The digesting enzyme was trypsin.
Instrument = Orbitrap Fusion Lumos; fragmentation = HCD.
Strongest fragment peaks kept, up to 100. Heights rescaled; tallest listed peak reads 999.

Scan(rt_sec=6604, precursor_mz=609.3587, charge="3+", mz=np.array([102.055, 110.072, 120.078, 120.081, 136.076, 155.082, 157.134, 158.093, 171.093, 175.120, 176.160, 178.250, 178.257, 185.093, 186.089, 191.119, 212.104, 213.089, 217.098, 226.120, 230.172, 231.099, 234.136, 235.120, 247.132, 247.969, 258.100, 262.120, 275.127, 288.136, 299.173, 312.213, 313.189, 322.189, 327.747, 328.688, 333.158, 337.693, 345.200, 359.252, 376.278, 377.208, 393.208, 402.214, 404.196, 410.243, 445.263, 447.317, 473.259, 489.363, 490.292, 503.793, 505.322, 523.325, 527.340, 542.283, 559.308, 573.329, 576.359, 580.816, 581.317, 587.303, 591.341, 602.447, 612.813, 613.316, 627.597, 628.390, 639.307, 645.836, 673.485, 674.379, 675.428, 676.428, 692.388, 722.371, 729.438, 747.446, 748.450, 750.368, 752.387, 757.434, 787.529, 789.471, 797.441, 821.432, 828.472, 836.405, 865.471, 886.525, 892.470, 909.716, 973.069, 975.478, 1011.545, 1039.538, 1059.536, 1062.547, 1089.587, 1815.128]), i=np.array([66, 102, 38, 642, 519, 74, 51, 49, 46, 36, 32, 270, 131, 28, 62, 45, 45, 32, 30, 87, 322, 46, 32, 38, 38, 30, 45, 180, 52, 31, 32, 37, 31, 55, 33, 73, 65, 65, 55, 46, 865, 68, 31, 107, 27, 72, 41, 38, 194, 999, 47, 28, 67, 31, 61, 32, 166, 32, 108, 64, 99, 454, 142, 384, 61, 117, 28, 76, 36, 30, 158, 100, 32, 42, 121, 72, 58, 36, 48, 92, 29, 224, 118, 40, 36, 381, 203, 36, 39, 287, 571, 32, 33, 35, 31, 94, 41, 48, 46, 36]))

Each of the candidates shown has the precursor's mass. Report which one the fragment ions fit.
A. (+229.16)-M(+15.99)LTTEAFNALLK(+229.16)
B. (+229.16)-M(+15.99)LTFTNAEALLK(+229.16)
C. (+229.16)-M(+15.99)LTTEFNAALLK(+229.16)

Candidate A, (+229.16)-M(+15.99)LTTEAFNALLK(+229.16). Per candidate, the matched b and y ions number 12 for A, 7 for B and 9 for C.

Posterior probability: 99%
Labelled peaks: 102.055 [imm(E)], 120.081 [imm(F)], 158.093 [int(NA-CO)], 186.089 [int(NA)], 213.089 [int(TE-H2O)], 230.172 [tag ion], 231.099 [int(TE)], 262.120 [int(FN)], 299.173 [int(NAL)], 333.158 [int(AFN)], 359.252 [y1-NH3], 376.278 [y1], 377.208 [b1], 404.196 [int(AFNA)], 489.363 [y2], 490.292 [b2], 527.340 [b3-CH4SO], 573.329 [b3-H2O], 591.341 [b3], 602.447 [y3], 628.390 [b4-CH4SO], 673.485 [y4], 674.379 [b4-H2O], 692.388 [b4], 757.434 [b5-CH4SO], 787.529 [y5], 821.432 [b5], 828.472 [b6-CH4SO], 892.470 [b6], 1011.545 [a7], 1039.538 [b7], 1089.587 [b8-CH4SO]